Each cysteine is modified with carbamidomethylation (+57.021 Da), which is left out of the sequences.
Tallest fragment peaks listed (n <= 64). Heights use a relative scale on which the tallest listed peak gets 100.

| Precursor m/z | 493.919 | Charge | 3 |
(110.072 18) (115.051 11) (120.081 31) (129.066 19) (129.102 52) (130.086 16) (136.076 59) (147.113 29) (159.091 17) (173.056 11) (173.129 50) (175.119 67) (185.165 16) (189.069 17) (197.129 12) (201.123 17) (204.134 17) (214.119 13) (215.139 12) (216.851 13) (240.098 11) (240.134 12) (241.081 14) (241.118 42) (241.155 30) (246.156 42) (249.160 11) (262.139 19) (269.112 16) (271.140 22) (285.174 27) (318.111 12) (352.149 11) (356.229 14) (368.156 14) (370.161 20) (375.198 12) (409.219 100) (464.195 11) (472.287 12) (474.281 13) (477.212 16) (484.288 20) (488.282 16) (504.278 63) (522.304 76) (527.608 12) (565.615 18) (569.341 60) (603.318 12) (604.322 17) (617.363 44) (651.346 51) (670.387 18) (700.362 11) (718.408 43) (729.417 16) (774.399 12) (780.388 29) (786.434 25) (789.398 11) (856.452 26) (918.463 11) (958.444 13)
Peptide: LK[GG]QSEEELYAR
Assignment confidence: 99%
Formula: C63H102N18O23; Monoisotopic mass: 1478.7365 Da; Cleavages seen: 8 of 10; Order not shown by the fragments: L1-K2, S4-E5
Fragment ions:
(110.072 18) [unassigned] (115.051 11) [unassigned] (120.081 31) [unassigned] (129.066 19) [unassigned] (129.102 52) [unassigned] (130.086 16) [unassigned] (136.076 59) [Y immonium] (147.113 29) [unassigned] (159.091 17) [unassigned] (173.056 11) [unassigned] (173.129 50) [unassigned] (175.119 67) [y1] (185.165 16) [unassigned] (189.069 17) [unassigned] (197.129 12) [unassigned] (201.123 17) [unassigned] (204.134 17) [unassigned] (214.119 13) [unassigned] (215.139 12) [unassigned] (216.851 13) [unassigned] (240.098 11) [unassigned] (240.134 12) [unassigned] (241.081 14) [unassigned] (241.118 42) [unassigned] (241.155 30) [unassigned] (246.156 42) [y2] (249.160 11) [unassigned] (262.139 19) [unassigned] (269.112 16) [unassigned] (271.140 22) [unassigned] (285.174 27) [unassigned] (318.111 12) [unassigned] (352.149 11) [unassigned] (356.229 14) [b2] (368.156 14) [unassigned] (370.161 20) [unassigned] (375.198 12) [unassigned] (409.219 100) [y3] (464.195 11) [unassigned] (472.287 12) [unassigned] (474.281 13) [unassigned] (477.212 16) [unassigned] (484.288 20) [b3] (488.282 16) [unassigned] (504.278 63) [unassigned] (522.304 76) [y4] (527.608 12) [unassigned] (565.615 18) [unassigned] (569.341 60) [unassigned] (603.318 12) [unassigned] (604.322 17) [unassigned] (617.363 44) [unassigned] (651.346 51) [y5] (670.387 18) [unassigned] (700.362 11) [b5] (718.408 43) [unassigned] (729.417 16) [unassigned] (774.399 12) [unassigned] (780.388 29) [y6] (786.434 25) [unassigned] (789.398 11) [unassigned] (856.452 26) [unassigned] (918.463 11) [unassigned] (958.444 13) [b7]

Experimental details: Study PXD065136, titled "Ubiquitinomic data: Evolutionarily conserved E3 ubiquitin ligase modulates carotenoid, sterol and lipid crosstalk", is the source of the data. The sample is from Phaffia rhodozyma. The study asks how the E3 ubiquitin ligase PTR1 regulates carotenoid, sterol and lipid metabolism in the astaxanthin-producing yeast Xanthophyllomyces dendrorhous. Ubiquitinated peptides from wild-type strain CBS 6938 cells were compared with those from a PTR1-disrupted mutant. Sample conditions: strain: CBS 6938; genotype: wild type; material: cells; time: 12 h culture; extract: K-ε-GG ubiquitin remnant peptide enrichment. Protein cleavage by trypsin. For these measurements the instrument was Q Exactive HF-X and fragmentation was done by HCD.